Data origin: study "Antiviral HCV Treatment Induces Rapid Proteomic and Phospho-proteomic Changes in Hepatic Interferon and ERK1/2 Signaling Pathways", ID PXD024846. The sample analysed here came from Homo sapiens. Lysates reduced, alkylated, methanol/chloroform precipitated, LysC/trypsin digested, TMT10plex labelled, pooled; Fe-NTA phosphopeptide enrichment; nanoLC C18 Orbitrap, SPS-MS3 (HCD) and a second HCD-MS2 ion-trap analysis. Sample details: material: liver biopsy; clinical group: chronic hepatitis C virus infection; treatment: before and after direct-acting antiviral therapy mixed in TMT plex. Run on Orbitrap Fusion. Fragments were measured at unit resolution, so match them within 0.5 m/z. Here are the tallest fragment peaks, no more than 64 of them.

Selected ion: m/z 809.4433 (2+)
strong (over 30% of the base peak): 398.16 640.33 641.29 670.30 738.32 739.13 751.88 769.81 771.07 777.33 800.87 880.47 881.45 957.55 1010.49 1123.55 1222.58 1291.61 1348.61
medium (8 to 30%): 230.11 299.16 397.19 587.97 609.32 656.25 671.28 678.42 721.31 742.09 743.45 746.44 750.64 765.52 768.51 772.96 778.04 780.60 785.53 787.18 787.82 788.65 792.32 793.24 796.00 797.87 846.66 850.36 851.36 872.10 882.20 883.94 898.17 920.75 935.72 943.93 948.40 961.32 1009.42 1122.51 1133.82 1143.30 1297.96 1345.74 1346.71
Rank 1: (tmt)-S(ph)VIEPLPVTPTR
Confidence: 99%
Error: -1.3 ppm; Share of listed intensity explained: 23%; Bonds covered: 5 of 11; Species: Homo sapiens; Order not fixed by the main ion series: P5-L6, P7-R12
What each peak is:
- 397.19: b1
- 398.16: b2-H3PO4
- 609.32: b3
- 640.33: b4-H3PO4
- 670.30: y6
- 738.32: b4
- 800.87: precursor-H2O^2
- 850.36: b6-H3PO4
- 880.47: y8
- 948.40: b6
- 1009.42: y9
- 1122.51: y10
- 1345.74: b11-H3PO4